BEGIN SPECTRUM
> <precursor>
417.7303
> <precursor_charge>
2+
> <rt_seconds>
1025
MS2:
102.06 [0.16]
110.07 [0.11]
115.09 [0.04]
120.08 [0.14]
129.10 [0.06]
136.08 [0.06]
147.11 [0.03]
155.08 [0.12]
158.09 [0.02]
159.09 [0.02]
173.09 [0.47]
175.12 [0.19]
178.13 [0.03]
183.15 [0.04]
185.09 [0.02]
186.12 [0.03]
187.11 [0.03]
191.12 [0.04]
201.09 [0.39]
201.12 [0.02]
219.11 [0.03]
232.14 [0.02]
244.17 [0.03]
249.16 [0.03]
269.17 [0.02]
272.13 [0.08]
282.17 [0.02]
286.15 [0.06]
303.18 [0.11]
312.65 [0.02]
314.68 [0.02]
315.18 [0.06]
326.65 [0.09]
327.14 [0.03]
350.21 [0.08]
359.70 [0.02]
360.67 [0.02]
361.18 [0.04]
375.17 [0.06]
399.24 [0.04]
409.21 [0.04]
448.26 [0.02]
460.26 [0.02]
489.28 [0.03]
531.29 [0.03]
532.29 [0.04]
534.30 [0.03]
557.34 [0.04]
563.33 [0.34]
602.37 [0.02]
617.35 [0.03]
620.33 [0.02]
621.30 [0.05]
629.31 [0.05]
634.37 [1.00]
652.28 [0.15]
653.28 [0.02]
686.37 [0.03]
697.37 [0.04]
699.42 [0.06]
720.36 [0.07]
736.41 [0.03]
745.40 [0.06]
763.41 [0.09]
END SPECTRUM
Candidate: AEAFLQR
Estimated probability: 0.98
PTMs: none; Elemental formula: C37H59N11O11; Theoretical neutral mass: 833.4396 Da; Bonds covered: 5 of 6; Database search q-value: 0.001; Order not fixed by the main ion series: F4-L5
Fragment assignments: 102.06: imm. E, 120.08: imm. F, 158.09: y1-NH3, 173.09: a2, 175.12: y1, 191.12: int. AF-CO, 201.09: b2, 219.11: int. AF, 272.13: b3, 282.17: y4++, 286.15: y2-NH3, 303.18: y2, 399.24: y3-NH3, 460.26: int. AFLQ, 563.33: y4, 617.35: y5-NH3, 634.37: y5, 745.40: y6-H2O, 763.41: y6

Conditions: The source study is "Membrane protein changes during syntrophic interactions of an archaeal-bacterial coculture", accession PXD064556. Species listed for the study: Nitratidesulfovibrio vulgaris str. Hildenborough and Methanococcus maripaludis S2. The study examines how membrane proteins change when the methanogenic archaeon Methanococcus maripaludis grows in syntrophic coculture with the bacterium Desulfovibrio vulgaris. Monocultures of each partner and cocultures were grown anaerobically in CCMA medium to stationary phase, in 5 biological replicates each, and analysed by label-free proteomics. Protease for the digest: trypsin. Recorded with HCD fragmentation (instrument: Orbitrap Exploris 480).